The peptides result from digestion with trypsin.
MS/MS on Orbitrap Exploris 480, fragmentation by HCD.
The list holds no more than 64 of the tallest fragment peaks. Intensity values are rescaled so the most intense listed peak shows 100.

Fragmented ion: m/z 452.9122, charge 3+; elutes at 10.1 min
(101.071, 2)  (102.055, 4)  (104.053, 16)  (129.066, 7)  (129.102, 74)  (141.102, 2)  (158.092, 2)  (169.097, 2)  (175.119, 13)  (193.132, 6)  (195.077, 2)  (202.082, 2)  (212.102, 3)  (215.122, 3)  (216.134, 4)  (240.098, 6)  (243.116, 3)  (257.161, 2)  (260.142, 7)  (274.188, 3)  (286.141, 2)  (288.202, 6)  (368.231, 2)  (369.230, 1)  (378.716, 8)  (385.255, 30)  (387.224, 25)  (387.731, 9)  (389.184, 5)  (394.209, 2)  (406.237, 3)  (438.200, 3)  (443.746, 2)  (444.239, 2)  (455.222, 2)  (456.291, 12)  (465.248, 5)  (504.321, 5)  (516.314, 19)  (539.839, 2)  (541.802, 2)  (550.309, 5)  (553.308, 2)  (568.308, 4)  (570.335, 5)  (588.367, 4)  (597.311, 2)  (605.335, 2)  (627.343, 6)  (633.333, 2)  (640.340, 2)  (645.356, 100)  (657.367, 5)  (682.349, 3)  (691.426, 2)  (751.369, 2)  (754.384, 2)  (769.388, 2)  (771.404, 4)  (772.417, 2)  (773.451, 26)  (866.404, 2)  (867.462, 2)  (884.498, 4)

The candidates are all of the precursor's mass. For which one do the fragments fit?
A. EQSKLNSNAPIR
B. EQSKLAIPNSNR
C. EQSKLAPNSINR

Choose A, EQSKLNSNAPIR. Compare the matched b and y ions: 10 for A, 5 for B and 5 for C.

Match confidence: very high, 99%
Ions assigned:
y_3: 385.255
y_1: 175.119
y_4: 456.291
y_2: 288.202
y_3 2+: 193.132
b_2-H2O: 240.098
y_5: 570.335
y_10 2+: 550.309
y_6: 657.367
b_5-H2O: 568.308
y_8: 884.498
y_7: 771.404
a_1: 102.055
b_6-H2O: 682.349
y_6-NH3: 640.340
y_7-NH3: 754.384
y_8-NH3: 867.462
y_10-NH3 2+: 541.802
y_5-NH3: 553.308
y_3-NH3: 368.231
imm. Q: 101.071
b_7-H2O: 769.388
y_1-NH3: 158.092
b_4-H2O: 455.222
y_11-H2O 2+: 605.335
Likely also present: MKEEIVR [z=2] - b_2 260.142, y_2 274.188, b_3 389.184, y_4 516.314, y_5 645.356, y_6 773.451